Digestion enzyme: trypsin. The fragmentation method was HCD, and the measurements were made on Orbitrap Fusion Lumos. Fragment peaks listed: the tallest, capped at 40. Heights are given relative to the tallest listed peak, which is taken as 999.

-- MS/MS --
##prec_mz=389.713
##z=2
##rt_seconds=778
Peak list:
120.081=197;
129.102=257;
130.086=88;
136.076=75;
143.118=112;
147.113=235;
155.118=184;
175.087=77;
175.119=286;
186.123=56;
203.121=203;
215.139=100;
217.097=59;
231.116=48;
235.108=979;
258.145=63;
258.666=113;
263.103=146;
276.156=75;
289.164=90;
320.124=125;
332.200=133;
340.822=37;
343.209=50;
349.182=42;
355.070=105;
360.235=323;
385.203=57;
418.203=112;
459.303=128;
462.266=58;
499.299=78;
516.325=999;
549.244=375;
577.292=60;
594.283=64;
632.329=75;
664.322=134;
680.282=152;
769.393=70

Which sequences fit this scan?
DFGVGKR (secure)

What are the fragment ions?
* 120.08 = immonium F
* 175.12 = y1
* 186.12 = int. GK
* 235.11 = a2
* 258.67 = y5^2
* 263.10 = b2
* 320.12 = b3
* 332.20 = y6^2
* 343.21 = y3-NH3
* 360.24 = y3
* 459.30 = y4
* 499.30 = y5-NH3
* 516.33 = y5
Probable co-eluting peptide: VMMEGGR (2+), giving b2 231.12, y3 289.16, y4 418.20, y5 549.24, y6 680.28